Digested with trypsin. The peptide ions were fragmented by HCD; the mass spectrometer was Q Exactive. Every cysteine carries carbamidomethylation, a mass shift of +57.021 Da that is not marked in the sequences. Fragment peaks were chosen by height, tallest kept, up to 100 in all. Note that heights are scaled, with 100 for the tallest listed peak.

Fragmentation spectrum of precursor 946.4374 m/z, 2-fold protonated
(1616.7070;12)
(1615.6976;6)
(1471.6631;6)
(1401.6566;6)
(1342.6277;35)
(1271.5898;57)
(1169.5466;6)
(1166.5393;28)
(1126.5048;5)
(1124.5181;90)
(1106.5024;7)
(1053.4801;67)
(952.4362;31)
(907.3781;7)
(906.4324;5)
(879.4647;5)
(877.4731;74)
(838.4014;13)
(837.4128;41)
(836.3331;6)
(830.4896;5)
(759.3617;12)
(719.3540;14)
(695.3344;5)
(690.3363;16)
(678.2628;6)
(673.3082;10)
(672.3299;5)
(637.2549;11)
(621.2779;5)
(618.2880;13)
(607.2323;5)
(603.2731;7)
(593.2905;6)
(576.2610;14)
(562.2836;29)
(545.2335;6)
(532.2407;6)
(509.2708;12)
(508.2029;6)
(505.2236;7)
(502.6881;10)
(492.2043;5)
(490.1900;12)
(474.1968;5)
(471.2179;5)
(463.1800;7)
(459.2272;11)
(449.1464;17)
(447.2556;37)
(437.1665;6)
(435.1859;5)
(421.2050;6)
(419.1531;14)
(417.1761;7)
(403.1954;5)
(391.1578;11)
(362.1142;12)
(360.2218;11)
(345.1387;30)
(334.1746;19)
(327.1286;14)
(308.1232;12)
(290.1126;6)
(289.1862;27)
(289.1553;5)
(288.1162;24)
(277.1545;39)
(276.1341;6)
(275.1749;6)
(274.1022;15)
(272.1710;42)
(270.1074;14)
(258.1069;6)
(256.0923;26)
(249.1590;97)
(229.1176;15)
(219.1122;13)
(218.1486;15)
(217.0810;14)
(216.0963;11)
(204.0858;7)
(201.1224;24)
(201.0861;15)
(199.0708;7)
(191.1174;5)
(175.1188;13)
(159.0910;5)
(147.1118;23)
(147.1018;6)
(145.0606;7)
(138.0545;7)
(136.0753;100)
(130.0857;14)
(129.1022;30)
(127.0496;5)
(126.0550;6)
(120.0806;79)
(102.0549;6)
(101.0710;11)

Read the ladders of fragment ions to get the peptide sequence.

Precursor: m/z 946.4374; charge: 2+; neutral mass: 1890.860 Da.

y ladder, read from the C-terminal end, beginning with water plus a proton (19.018):
y1 147.1118: +128.0940 = K
y2 218.1486: +71.0368 = A
y3 289.1862: +71.0376 = A
y4 360.2218: +71.0356 = A
y5 447.2556: +87.0338 = S
y6 562.2836: +115.0280 = D
y7 690.3363: +128.0527 = Q
y8 837.4128: +147.0765 = F
y9 952.4362: +115.0234 = D
y10 1053.4801: +101.0439 = T
y11 1124.5181: +71.0380 = A
y12 1271.5898: +147.0717 = F
y13 1342.6277: +71.0379 = A
y14 1471.6631: +129.0354 = E
y16 1615.6976: +144.0345 = tentatively G + S, order unknown
Gap from the last y ion to MH+: 276.17 = unidentified residues

From a start of one proton (1.007), the b ions read from the N-terminal end:
b2 277.1545: +276.1472 = tentatively L/I + Y, order unknown
b3 334.1746: +57.0201 = G
b4 421.2050: +87.0304 = S
b6 621.2779: +200.0729 = tentatively A + E, order unknown

So far the sequence reads <gap 276.1472>GSEAFATDFQDSAAAK, with masses in place of the unread parts.

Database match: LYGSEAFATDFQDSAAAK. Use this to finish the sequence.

LY accounts for the 276.1472 gap (calc. 276.147).
The whole peptide comes to 1890.864 Da, against 1890.860 measured.

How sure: 99%
Peak identities: 101.07 -> imm(Q); 102.05 -> imm(E); 120.08 -> imm(F); 127.05 -> internal GS-H2O; 129.10 -> y1-H2O; 130.09 -> y1-NH3; 136.08 -> imm(Y); 145.06 -> internal GS; 147.11 -> y1; 191.12 -> internal AF-CO; 199.07 -> internal SE-H2O; 201.09 -> internal EA; 201.12 -> y2-NH3; 217.08 -> internal SE; 218.15 -> y2; 219.11 -> internal AF; 249.16 -> a2; 256.09 -> internal GSE-H2O; 270.11 -> internal SEA-H2O; 274.10 -> internal GSE; 276.13 -> internal FQ; 277.15 -> b2; 288.12 -> internal SEA; 289.19 -> y3; 290.11 -> internal YGS-H2O; 308.12 -> internal YGS; 334.17 -> b3; 345.14 -> internal GSEA; 360.22 -> y4; 391.16 -> internal DFQ; 403.20 -> b4-H2O; 421.21 -> b4; 435.19 -> internal SEAF; 437.17 -> internal YGSE; 447.26 -> y5; 492.20 -> internal TDFQ; 532.24 -> b5-H2O; 562.28 -> y6; 593.29 -> a6; 603.27 -> b6-H2O; 621.28 -> b6; 672.33 -> y7-H2O; 673.31 -> y7-NH3; 690.34 -> y7; 837.41 -> y8; 952.44 -> y9; 1053.48 -> y10; 1106.50 -> y11-H2O; 1124.52 -> y11; 1271.59 -> y12; 1342.63 -> y13; 1471.66 -> y14; 1615.70 -> y16; 1616.71 -> y16 iso1